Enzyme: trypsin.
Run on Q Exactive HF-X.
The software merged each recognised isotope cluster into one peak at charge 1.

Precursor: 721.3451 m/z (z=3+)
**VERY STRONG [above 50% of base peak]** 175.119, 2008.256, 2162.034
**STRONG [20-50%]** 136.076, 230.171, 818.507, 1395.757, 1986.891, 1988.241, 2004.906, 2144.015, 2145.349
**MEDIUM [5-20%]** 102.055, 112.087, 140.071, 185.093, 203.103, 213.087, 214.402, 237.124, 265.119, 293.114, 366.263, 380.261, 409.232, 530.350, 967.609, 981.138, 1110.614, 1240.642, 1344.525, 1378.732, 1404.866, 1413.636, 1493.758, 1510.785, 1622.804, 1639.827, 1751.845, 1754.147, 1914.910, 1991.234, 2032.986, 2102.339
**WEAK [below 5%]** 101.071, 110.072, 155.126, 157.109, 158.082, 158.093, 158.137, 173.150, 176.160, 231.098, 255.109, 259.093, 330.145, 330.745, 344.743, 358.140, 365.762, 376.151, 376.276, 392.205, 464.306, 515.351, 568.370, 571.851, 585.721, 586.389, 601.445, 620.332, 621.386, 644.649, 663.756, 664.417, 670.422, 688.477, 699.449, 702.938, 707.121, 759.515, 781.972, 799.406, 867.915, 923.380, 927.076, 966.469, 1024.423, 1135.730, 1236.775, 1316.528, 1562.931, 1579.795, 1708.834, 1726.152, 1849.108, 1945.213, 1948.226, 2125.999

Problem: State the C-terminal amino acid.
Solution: R = arginine.

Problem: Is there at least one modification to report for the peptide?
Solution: The answer is yes: a TMT 6/10/11-plex tag on K14.

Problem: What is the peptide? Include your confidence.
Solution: ETYEEDREYESQAK(tmt)R (0.99)

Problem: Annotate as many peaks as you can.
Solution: {"imm. Q": 101.07, "a1": 102.06, "imm. R-NH3": 112.09, "imm. Y": 136.08, "y1-H2O": 157.11, "y1-NH3": 158.09, "y1": 175.12, "a2": 203.10, "b2-H2O": 213.09, "whole tag": 230.17, "b2": 231.10, "b3-H2O": 376.15, "y2-NH3": 515.35, "y3-NH3": 586.39, "y8²⁺": 620.33, "y13³⁺": 644.65, "b10-H2O²⁺": 663.76, "y5": 818.51, "b7": 923.38, "y13²⁺": 966.47, "y7": 1110.61, "a10": 1316.53, "b10": 1344.53, "y9-NH3": 1378.73, "y9": 1395.76, "y10-NH3": 1493.76, "y10": 1510.79, "y11-NH3": 1622.80, "y11": 1639.83, "y12-NH3": 1751.85, "y13-NH3": 1914.91, "y14": 2032.99, "parent": 2162.03}